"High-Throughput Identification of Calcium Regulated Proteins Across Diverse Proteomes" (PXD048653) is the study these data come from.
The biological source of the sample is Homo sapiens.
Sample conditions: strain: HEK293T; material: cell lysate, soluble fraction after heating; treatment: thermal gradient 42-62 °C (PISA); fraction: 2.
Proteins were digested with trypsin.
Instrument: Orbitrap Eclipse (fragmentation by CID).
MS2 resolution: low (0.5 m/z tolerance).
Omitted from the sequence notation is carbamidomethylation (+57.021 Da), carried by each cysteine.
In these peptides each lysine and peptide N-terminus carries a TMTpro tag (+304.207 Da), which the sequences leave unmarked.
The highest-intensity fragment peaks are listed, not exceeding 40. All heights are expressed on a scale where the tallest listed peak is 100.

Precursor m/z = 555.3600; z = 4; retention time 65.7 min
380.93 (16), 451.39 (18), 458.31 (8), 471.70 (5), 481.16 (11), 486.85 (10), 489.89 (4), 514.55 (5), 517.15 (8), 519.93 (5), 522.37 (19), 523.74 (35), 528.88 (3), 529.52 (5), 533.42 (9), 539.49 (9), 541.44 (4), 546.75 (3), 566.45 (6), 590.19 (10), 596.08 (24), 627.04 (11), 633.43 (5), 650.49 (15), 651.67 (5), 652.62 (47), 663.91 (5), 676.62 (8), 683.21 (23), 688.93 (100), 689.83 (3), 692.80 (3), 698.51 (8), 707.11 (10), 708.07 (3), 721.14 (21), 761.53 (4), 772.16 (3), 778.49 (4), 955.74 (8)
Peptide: LKQVLLHQQAK - 0.99
Mods: only the fixed ones
Chemical formula: C83[13C]21H179N21[15N]6O24
Precursor mass error: -1.5 ppm
Share of listed intensity explained: 48%
Backbone bonds with an ion: 8 of 10
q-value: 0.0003
Source protein: Lactotransferrin (LTF, P02788)
Taxon: Homo sapiens
Ion assignments: y1+ (451.39) | y5++ (458.31) | b7+++ or b3-H2O++ (481.16) | b3++ (489.89) | y2+ (522.37) | b8+++ (523.74) | b4++ (539.49) | b10+++ (590.19) | b5++ (596.08) | y3-NH3+ (633.43) | y3+ (650.49) | y3+ isotope (651.67) | b6++ (652.62) | b7++ (721.14) | y4-NH3+ (761.53) | y4+ (778.49)